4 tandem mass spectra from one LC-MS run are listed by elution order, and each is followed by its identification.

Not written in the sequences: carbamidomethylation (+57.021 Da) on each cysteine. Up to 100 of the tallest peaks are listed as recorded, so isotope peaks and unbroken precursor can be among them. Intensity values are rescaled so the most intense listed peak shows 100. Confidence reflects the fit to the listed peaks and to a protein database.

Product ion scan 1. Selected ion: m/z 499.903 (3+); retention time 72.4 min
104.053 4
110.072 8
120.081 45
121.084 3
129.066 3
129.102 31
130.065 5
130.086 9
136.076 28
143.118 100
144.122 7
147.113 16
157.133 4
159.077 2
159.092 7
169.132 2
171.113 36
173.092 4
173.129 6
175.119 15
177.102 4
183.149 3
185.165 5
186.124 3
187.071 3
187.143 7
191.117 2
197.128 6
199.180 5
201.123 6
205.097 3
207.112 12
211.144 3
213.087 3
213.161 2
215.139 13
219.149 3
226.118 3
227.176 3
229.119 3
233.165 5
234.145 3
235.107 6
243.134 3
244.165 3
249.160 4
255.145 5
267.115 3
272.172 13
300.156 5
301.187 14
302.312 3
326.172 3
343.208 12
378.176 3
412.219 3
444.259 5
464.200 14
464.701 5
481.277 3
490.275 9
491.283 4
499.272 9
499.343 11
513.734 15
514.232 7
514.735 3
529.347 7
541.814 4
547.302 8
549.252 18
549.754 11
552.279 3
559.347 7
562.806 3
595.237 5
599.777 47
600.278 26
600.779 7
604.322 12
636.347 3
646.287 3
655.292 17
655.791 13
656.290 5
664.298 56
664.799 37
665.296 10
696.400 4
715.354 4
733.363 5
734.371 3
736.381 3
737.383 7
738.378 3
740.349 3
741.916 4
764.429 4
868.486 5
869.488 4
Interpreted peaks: 175.119 y1 +R, 272.172 y2 +P, 343.208 y3 +A, 490.275 y4 +F, 547.302 y5 +G, 604.322 y6 +G, 733.363 y7 +E, 464.200 y9^2 +GD(+21.98), 513.734 y10^2 +V, 549.252 y11^2 +A, 599.777 y12^2 +T, 664.298 y13^2 +E, 171.113 b2 +GL, 300.156 b3 +E, 255.145 y2-NH3, 715.354 y7-H2O, 655.292 y13-H2O^2, 143.118 a2, 159.077 internal-EG-CO, 173.092 internal-TA, 177.102 internal-GF-CO, 187.071 internal-EG, 205.097 internal-GF, 215.139 internal-LE-CO, 243.134 internal-LE, 120.081 imm F, 121.084 imm F isotope, 144.122 a2 isotope, 464.701 y9^2 isotope, 514.232 y10^2 isotope, 514.735 y10^2 2nd isotope, 549.754 y11^2 isotope, 600.278 y12^2 isotope, 600.779 y12^2 2nd isotope, 655.791 y13-H2O^2 isotope, 656.290 y13-H2O^2 2nd isotope, 664.799 y13^2 isotope, 665.296 y13^2 2nd isotope, 734.371 y7 isotope
Top candidate: GLETAVGDEGGFAPR with a sodium ion in place of a proton (+21.982 Da); the site is not settled
Estimated confidence: 0.90

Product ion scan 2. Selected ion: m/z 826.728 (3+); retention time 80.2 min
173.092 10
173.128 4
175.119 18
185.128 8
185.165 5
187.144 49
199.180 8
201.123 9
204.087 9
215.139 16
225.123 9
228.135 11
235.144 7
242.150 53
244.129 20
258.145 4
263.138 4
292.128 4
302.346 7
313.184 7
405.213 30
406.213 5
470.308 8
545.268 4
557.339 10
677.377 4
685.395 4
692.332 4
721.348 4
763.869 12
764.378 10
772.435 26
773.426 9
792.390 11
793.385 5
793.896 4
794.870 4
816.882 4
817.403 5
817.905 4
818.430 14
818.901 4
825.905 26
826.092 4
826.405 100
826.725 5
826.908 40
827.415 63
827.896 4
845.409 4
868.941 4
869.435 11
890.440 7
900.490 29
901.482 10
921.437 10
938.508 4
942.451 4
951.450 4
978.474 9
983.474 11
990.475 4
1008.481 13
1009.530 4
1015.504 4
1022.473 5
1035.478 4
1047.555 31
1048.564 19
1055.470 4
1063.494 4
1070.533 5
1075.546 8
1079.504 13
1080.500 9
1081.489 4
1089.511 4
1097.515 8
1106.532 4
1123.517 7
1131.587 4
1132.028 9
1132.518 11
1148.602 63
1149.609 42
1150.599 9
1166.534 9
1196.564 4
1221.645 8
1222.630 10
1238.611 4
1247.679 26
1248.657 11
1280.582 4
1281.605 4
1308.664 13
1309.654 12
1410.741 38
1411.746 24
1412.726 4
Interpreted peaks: 721.348 y6, 792.390 y7 +A, 921.437 y8 +E, 1022.473 y9 +T, 1079.504 y10 +G, 1166.534 y11 +S, 1280.582 y12 +N, 1132.028 y20^2, 215.139 b2 +TI, 1015.504 y10-CH4SO, 1123.517 y20-NH3^2, 187.144 a2, 1080.500 y10 isotope
Top candidate: TIGMDKIFYQNSGTEANEAM(+15.99)IK picked at isotope +1
Estimated confidence: 0.90
Modifications: oxidation on M20 | Elemental formula: C106H169N27O37S2 | Backbone bonds with an ion: 8 of 21

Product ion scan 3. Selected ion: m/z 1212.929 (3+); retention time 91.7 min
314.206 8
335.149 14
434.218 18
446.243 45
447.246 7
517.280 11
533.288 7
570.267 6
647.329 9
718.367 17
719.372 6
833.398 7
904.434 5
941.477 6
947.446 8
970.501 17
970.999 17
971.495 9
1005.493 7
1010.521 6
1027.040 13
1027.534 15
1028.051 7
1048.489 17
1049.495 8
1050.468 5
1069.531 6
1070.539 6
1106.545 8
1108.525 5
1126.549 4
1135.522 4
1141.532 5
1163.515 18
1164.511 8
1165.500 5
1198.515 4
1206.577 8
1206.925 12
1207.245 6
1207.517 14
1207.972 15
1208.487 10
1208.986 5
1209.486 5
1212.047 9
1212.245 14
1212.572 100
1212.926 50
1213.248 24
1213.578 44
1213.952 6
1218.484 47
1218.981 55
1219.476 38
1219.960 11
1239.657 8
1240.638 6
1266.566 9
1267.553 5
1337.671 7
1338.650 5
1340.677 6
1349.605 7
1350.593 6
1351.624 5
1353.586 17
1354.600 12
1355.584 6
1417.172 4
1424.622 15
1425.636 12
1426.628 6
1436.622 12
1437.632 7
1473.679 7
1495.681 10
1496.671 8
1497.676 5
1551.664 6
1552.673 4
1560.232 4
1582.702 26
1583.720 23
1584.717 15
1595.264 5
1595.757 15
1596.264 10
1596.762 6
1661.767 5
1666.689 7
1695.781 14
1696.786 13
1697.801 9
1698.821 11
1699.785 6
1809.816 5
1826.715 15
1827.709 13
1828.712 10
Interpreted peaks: 446.243 y4, 517.280 y5 +A, 904.434 y8 +NCL, 1005.493 y9 +T, 1106.545 y10 +T, 1266.566 y11 +C, 1353.586 y12 +S, 1424.622 y13 +A, 1495.681 y14 +A, 1582.702 y15 +S, 1695.781 y16 +I, 314.206 b3 +TIV, 941.477 b8, 1069.531 b9 +Q, 1126.549 b10 +G, 1239.657 b11 +L, 1340.677 b12 +T, 1698.821 b15 +NED, 970.501 b17^2 +KI, 1027.040 b18^2 +I, 1070.539 b19^2 +S, 1595.264 b29^2, 1338.650 y25-H2O^2, 1206.577 p-NH3^3, 447.246 y4 isotope, 970.999 b17^2 isotope, 971.495 b17^2 2nd isotope, 1027.534 b18^2 isotope, 1354.600 y12 isotope, 1425.636 y13 isotope, 1426.628 y13 2nd isotope, 1595.757 b29^2 isotope, 1596.264 b29^2 2nd isotope, 1596.762 b29^2 3rd isotope, 1696.786 y16 isotope, 1697.801 y16 2nd isotope
Top candidate: TIVYNVNHQGLTNEDKIISAASCTTNCLAPMAK picked at isotope +2
Estimated confidence: 0.99
Modifications: only the fixed ones | Elemental formula: C153H252N44O52S3 | Backbone bonds with an ion: 18 of 32

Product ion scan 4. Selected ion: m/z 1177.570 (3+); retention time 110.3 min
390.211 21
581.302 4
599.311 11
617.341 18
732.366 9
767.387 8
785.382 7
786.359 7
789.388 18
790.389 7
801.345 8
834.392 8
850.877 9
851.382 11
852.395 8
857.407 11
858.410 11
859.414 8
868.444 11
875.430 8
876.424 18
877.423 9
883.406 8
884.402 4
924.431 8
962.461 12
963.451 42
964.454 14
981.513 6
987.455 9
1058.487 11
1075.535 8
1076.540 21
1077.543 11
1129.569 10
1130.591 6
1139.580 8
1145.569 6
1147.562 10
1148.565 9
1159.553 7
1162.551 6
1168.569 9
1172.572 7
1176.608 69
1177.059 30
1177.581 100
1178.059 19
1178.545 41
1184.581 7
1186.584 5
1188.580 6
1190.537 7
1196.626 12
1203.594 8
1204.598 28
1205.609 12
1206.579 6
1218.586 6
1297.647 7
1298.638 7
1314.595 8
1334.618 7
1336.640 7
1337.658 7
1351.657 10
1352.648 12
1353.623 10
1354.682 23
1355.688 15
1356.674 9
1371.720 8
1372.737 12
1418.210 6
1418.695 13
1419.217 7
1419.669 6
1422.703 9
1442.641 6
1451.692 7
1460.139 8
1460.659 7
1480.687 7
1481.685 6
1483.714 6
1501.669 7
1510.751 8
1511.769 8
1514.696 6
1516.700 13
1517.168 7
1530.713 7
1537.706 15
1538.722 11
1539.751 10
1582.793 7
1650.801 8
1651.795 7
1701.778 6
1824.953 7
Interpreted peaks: 767.387 y7, 868.444 y8 +T, 981.513 y9 +I, 1139.580 y11 +GT, 1196.626 y12 +G, 1297.647 y13 +T, 1354.682 y14 +G, 1510.751 y16 +GV, 599.311 b6, 785.382 b7 +W, 1514.696 b14, 581.302 b6-H2O, 1355.688 y14 isotope
Top candidate: TTGPEIWNDTDGQVDAFVAGVGTGGTITGTGEYLK picked at isotope +3
Estimated confidence: 0.90
Modifications: none | Elemental formula: C154H235N39O56 | Backbone bonds with an ion: 11 of 34

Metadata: Protease for the digest: trypsin.